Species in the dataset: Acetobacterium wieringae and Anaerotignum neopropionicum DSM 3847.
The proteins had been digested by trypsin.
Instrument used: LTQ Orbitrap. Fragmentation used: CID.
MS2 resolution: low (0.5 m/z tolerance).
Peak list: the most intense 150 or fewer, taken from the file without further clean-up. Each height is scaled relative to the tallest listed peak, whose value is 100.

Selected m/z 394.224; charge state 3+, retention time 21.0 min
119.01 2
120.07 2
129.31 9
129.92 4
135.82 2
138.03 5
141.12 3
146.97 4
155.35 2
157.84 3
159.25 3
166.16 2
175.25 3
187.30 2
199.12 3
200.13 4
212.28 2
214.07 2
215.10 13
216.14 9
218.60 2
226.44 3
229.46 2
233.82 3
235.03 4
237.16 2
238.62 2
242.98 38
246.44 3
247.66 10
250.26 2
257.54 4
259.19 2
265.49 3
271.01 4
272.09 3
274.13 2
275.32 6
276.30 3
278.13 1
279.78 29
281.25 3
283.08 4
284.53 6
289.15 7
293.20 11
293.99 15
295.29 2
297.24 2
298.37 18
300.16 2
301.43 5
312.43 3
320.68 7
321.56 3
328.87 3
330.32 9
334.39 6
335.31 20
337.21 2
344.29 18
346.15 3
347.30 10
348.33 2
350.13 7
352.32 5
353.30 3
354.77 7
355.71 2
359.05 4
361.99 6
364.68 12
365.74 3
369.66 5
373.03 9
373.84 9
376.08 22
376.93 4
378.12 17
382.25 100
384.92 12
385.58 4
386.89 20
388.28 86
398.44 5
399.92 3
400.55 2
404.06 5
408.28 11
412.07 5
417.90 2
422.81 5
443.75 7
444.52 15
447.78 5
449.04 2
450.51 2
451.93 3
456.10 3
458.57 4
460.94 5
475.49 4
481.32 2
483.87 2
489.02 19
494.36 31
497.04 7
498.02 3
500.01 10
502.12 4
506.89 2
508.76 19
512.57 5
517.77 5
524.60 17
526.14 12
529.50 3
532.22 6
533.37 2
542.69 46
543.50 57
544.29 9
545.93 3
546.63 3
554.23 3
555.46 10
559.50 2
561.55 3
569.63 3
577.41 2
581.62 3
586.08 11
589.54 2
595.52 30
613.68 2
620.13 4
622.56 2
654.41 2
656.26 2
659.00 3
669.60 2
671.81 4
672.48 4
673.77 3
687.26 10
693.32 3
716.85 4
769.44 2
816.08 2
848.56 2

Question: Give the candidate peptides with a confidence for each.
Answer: ADKGTLTFTVK, probability 0.99

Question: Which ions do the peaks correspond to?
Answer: y3 347.30, y4 494.36, y4(2+) 247.66, y5 595.52, y5(2+) 298.37, y10(2+) 555.46, b6(2+) 293.99, b7 687.26, b7-H2O(2+) 335.31, b10-H2O(2+) 508.76, b7(2+) or a4 344.29, precursor-H2O(3+) 388.28

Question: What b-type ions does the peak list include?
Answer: b6 and b7.